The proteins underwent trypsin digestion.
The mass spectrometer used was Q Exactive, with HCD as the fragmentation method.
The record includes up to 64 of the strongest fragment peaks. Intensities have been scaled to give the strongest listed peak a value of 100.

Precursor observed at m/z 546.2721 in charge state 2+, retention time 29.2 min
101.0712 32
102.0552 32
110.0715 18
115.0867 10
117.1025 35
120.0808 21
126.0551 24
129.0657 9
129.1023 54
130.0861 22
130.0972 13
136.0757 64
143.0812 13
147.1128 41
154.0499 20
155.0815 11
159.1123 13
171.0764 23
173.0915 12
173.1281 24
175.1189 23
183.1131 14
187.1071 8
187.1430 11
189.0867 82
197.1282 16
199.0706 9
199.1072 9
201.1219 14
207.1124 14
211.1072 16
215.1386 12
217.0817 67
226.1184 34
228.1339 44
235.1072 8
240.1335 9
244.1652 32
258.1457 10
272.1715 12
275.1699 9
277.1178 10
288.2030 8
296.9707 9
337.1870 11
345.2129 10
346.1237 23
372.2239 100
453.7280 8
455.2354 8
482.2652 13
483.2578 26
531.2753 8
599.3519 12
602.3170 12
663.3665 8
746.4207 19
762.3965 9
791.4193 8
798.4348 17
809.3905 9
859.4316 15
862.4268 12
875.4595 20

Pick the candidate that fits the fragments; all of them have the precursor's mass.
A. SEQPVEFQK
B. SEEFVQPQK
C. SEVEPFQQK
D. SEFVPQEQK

Answer: B

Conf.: 0.99
Labelled peaks: 101.0712 is imm(Q), 102.0552 is imm(E), 120.0808 is imm(F), 129.1023 is y1-18, 130.0861 is y1-17, 147.1128 is y1, 189.0867 is a2, 199.0706 is b2-18, 217.0817 is b2, 258.1457 is y2-17, 275.1699 is y2, 346.1237 is b3, 372.2239 is y3, 483.2578 is y4-17, 599.3519 is y5, 746.4207 is y6, 875.4595 is y7